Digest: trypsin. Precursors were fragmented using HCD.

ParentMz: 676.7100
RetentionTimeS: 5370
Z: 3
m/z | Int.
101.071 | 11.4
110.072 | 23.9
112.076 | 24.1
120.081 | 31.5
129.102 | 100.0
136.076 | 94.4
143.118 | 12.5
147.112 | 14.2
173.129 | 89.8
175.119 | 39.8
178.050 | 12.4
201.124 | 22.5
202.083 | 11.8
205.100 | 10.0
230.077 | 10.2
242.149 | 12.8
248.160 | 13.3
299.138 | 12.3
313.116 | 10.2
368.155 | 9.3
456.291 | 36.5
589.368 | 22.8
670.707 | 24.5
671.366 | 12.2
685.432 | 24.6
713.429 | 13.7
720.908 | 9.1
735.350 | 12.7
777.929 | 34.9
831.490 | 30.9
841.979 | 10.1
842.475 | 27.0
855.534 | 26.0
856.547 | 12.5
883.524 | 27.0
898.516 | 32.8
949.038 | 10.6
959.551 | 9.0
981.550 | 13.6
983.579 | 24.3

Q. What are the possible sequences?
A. MTLKNREPVQLETLSIR, probable

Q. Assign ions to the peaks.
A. 101.071 Imm-Q; 175.119 y1; 205.100 a2; 589.368 y5; 670.707 precursor-H2O+++; 720.908 y12++; 777.929 y13++; 831.490 y7; 841.979 y14++; 898.516 y15++; 949.038 y16++; 959.551 y8

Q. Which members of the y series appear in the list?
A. y1, y5, y7, y8, y12, y13, y14, y15 and y16.

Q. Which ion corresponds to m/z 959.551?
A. The peak at m/z 959.551 is the ion y8, which here means the last 8 residues (QLETLSIR), charge 1+.